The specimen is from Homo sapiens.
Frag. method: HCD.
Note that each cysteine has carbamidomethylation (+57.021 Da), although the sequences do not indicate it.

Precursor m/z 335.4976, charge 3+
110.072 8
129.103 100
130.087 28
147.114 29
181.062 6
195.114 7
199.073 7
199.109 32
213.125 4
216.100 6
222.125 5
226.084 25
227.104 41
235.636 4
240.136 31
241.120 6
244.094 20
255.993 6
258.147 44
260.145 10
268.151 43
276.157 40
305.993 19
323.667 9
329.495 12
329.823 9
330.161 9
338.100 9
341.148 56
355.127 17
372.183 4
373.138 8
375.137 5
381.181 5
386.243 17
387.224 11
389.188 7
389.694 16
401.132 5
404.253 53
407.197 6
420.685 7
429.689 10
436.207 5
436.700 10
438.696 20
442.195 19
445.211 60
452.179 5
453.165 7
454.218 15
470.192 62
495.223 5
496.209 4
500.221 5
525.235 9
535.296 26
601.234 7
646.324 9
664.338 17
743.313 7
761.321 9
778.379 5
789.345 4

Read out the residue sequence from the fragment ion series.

The precursor at m/z 335.4976 with charge 3+ has a neutral mass of 1003.471 Da.

Take water plus a proton (19.018) as the start and read the y series from the C-terminus:
y1 147.114: +128.096 = K
y2 276.157: +129.043 = E
y3 404.253: +128.096 = K
y4 535.296: +131.043 = M
y5 664.338: +129.042 = E
y6 778.379: +114.041 = N
Gap between the last y ion and the whole peptide (MH+): 226.10 = possibly E + P (order not shown)

b ladder (N-terminus first), start = proton (1.007):
b2 227.104: +226.097 = possibly E + P (order not shown)
b3 341.148: +114.044 = N
b4 470.192: +129.044 = E
b5 601.234: +131.042 = M
Interval from the last b ion to the full peptide (MH+ less H2O): 385.23 = an unread stretch

So far the sequence reads (226.097 Da)NEMKEK, with masses in place of the unread parts.

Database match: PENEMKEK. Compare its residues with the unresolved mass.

The gap of 226.097 is PE, calculated 226.095.
Calculated mass 1003.464 Da; observed 1003.471 Da.

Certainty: almost certain
Fragment annotation:
| m/z | ion |
|---|---|
| 147.11 | y1 |
| 276.16 | y2 |
| 404.25 | y3 |
| 535.30 | y4 |
| 268.15 | y4^2 |
| 664.34 | y5 |
| 778.38 | y6 |
| 389.69 | y6^2 |
| 454.22 | y7^2 |
| 227.10 | b2 |
| 341.15 | b3 |
| 470.19 | b4 |
| 601.23 | b5 |
| 429.69 | b7^2 |
| 129.10 | y1-H2O |
| 130.09 | y1-NH3 |
| 258.15 | y2-H2O |
| 386.24 | y3-H2O |
| 387.22 | y3-NH3 |
| 646.32 | y5-H2O |
| 323.67 | y5-H2O^2 |
| 381.18 | y6-NH3^2 |
| 445.21 | y7-H2O^2 |
| 452.18 | b4-H2O |
| 453.17 | b4-NH3 |
| 420.69 | b7-H2O^2 |
| 199.11 | a2 |
| 442.20 | a4 |
| 329.50 | p-H2O^3 |
| 329.82 | p-NH3^3 |
| 216.10 | internal EN-CO |
| 226.08 | internal EN-H2O |
| 244.09 | internal EN |
| 260.15 | internal MK |
| 355.13 | internal ENE-H2O |
| 373.14 | internal ENE |
| 375.14 | internal NEM |
| 389.19 | internal EMK |
| 330.16 | p-NH3^3 isotope |